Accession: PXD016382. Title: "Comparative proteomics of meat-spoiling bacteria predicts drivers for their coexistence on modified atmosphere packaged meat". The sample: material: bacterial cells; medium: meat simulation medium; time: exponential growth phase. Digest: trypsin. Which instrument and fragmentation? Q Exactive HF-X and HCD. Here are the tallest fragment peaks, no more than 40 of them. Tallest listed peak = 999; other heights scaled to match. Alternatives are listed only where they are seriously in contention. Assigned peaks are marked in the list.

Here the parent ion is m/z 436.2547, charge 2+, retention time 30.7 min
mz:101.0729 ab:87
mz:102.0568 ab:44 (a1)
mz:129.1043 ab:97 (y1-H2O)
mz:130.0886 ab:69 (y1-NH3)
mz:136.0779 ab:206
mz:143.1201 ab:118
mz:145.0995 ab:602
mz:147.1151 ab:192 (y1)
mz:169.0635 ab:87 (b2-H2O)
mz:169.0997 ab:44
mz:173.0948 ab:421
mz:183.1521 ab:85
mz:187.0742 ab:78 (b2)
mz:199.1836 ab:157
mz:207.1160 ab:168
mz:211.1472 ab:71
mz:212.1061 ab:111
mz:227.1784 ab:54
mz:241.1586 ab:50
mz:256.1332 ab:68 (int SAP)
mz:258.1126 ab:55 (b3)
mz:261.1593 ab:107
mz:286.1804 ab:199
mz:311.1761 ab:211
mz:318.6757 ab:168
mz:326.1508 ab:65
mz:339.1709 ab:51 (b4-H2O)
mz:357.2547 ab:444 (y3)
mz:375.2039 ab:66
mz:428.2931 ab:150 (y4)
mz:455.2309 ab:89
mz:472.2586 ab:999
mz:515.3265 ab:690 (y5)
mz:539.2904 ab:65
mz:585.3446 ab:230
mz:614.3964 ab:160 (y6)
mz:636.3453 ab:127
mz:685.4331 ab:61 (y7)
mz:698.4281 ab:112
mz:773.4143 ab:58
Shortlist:
1. EGAVSAPIK: 0.99
Elemental formula: C38H66N10O13 | Monoisotopic mass: 870.4811 Da | Precursor mass error: +15.8 ppm | Explained intensity: 32% | From protein: peptidylprolyl isomerase (BTBSAS_90081, A0A1D2KYS8) | Species: Brochothrix thermosphacta | Observed mass: 870.495 Da
Probably mixed in: TAIIPNNK [z=2] - b2 173.0948, y2 261.1593, b3 286.1804, y3 375.2039, y4 472.2586, y5 585.3446, y6 698.4281